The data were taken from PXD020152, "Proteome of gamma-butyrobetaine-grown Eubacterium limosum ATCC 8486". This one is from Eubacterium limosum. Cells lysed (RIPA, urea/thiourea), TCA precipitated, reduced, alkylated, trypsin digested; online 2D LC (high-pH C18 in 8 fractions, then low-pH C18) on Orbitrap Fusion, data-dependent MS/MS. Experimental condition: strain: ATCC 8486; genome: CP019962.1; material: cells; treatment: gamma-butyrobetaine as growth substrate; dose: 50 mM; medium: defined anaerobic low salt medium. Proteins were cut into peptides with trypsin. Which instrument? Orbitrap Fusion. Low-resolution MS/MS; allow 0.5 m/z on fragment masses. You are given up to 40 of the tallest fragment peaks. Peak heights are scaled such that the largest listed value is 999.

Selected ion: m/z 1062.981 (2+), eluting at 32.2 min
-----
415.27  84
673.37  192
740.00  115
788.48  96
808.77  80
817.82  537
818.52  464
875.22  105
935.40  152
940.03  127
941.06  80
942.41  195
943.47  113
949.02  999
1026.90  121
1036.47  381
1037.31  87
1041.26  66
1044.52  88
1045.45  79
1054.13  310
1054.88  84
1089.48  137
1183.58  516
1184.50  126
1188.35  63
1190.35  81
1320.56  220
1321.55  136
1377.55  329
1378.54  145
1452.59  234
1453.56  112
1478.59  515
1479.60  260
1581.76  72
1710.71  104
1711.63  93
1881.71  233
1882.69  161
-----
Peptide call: IDFDGVTGHFTFDEEGNPK [99%]
Molecular formula: C95H133N23O33
Monoisotopic mass: 2123.9436 Da
Share of listed intensity explained: 85%
Backbone bonds with an ion: 13 of 18
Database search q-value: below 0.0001
Peak annotations: 415.27 y4, 673.37 y6, 740.00 y13++, 788.48 y7, 808.77 y15-H2O++, 817.82 y15++, 935.40 y8, 940.03 y17-H2O++, 942.41 b9, 943.47 b9 iso1, 949.02 y17++, 1036.47 y9, 1037.31 y9 iso1, 1054.13 precursor-H2O++, 1089.48 b10, 1183.58 y10, 1184.50 y10 iso1, 1320.56 y11, 1321.55 y11 iso1, 1377.55 y12, 1378.54 y12 iso1, 1452.59 b13, 1453.56 b13 iso1, 1478.59 y13, 1479.60 y13 iso1, 1581.76 b14, 1710.71 b15, 1711.63 b15 iso1, 1881.71 b17, 1882.69 b17 iso1